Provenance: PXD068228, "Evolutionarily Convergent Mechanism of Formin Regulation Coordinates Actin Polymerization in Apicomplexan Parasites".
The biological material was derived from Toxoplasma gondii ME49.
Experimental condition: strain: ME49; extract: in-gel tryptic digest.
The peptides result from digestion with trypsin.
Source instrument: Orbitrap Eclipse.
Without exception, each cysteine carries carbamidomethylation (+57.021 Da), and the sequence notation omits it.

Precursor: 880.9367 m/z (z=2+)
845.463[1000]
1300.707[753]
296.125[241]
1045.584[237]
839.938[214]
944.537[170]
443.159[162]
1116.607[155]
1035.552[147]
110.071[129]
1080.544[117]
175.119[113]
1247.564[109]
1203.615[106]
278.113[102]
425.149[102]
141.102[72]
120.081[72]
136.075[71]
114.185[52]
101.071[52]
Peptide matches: {"EPSM(+15.99)PSATVPGLQFQR": "90%"}
PTMs: oxidation on M4 | Calculated monoisotopic mass: 1759.8563 Da | Precursor mass error: +1.4 ppm | Bonds covered: 6 of 15 | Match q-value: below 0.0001 | Measured neutral mass: 1759.859 Da | Residues whose order the peaks leave open: E1-M4, P5-S6, P10-Q15
Matched peaks: 101.071 -> imm. Q, 120.081 -> imm. F, 175.119 -> y1, 296.125 -> b3-H2O, 443.159 -> b4-H2O, 845.463 -> y7, 944.537 -> y8, 1045.584 -> y9, 1116.607 -> y10, 1300.707 -> y12